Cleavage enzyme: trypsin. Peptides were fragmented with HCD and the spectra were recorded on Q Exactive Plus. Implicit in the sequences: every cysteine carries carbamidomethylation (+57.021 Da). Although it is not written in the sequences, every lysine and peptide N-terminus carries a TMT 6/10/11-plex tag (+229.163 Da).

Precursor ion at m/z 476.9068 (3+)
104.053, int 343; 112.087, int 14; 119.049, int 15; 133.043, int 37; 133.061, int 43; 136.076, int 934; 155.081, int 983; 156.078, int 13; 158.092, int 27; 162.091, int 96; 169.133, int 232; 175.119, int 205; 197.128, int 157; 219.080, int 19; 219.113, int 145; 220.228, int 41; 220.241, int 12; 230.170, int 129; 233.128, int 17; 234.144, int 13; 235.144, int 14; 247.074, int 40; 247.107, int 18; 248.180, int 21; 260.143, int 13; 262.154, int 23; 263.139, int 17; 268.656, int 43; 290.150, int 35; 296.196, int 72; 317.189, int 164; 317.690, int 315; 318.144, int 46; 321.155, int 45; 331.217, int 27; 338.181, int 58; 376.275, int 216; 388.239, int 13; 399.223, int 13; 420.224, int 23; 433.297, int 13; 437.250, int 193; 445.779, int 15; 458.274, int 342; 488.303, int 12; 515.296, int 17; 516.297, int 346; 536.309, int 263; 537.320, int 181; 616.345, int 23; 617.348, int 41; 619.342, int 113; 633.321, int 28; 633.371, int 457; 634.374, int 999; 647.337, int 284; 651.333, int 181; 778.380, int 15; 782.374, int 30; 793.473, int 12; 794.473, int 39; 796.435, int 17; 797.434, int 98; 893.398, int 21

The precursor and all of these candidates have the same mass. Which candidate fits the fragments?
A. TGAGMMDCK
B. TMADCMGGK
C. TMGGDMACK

A: TGAGMMDCK.

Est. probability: 0.99
Ion assignments: immonium M = 104.053, immonium C(cam) = 133.043, intact tag = 230.170, y2-17^2 = 260.143, y2^2 = 268.656, b1 = 331.217, y1 = 376.275, b2 = 388.239, a4 = 488.303, b4 = 516.297, y2 = 536.309, a5 = 619.342, y3-18 = 633.321, b5 = 647.337, y3 = 651.333, b6 = 778.380, y4 = 782.374, b7 = 893.398